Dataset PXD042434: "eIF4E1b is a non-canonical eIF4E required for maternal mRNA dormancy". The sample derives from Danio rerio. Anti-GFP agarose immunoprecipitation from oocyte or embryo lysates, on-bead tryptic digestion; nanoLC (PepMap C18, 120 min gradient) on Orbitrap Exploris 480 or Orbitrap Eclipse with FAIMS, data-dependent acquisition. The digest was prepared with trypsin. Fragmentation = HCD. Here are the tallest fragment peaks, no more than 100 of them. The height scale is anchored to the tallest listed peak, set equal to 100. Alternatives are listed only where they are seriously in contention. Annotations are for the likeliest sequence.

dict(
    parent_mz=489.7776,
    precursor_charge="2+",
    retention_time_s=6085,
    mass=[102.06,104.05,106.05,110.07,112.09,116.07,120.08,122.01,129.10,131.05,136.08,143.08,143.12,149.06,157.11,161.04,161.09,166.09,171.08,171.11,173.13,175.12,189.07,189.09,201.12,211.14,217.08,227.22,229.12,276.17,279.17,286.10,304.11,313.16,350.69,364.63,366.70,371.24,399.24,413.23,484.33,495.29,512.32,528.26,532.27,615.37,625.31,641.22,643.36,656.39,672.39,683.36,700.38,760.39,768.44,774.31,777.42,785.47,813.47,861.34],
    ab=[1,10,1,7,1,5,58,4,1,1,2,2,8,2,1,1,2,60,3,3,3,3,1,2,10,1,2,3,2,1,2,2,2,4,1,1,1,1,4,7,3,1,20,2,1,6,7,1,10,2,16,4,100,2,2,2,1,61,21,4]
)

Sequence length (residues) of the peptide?
Length: 8 residues.

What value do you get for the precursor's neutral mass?
By the relation M = (m/z − 1.00728) × 2, M is 977.541 Da.

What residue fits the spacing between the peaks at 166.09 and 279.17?
The gap amounts to 113.08; the matching residue is leucine or isoleucine (L/I) at residue mass 113.08.

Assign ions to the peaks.
166.09 y1+ +F
279.17 y2+ +I
399.24 b3+ +REL
512.32 b4+ +L
643.36 b5+ +M
700.38 b6+ +G
350.69 b6++
813.47 b7+ +I
495.29 b4-NH3+
683.36 b6-NH3+
371.24 a3+
484.33 a4+
615.37 a5+
672.39 a6+
785.47 a7+
143.12 int(GI-CO)
171.11 int(GI)
189.07 int(MG)
102.06 E immonium
104.05 M immonium
112.09 R-NH3 immonium
120.08 F immonium

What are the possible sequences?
{"RELLMGIF": "98%"}

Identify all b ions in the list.
b3, b4, b5, b6 and b7.